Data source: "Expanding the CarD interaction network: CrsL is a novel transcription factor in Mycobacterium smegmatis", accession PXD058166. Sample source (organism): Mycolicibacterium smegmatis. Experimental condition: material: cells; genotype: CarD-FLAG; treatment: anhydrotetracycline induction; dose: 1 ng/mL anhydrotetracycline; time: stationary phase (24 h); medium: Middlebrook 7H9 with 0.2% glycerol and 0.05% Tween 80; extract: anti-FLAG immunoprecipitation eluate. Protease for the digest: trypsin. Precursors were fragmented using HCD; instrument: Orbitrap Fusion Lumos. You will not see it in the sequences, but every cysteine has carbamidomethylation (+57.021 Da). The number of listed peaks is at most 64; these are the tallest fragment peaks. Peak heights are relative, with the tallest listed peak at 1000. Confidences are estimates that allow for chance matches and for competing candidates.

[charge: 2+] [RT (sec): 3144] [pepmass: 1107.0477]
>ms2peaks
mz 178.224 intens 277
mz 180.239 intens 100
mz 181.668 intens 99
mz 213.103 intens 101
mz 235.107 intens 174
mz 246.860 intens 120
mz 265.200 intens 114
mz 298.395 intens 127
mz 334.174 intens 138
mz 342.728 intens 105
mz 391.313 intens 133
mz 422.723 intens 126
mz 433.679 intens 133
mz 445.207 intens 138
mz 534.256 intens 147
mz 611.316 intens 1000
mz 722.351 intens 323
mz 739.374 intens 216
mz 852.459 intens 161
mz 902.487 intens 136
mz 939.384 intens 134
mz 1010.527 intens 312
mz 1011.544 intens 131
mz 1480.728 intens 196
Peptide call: SFVEAAQGNDAISAIQPGFYK
Est. probability: 0.90
Runners-up: none
Mods: none
Bond coverage: 8 of 20
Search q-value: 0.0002
Protein match: Endolytic murein transglycosylase (mltG, A0QWQ6)
Position in protein: 109-129
Taxon: Mycolicibacterium smegmatis
Residues whose order the peaks leave open: S1-F2, E4-A5, A6-Q7, G8-I12, S13-A14, P17-K21
Ion assignments: 611.316 y5+, 722.351 y6-NH3+, 1010.527 y9+, 739.374 y6+, 1480.728 y14+, 235.107 b2+, 852.459 y7+, 534.256 b5+, 334.174 b3+, 445.207 b4-H2O+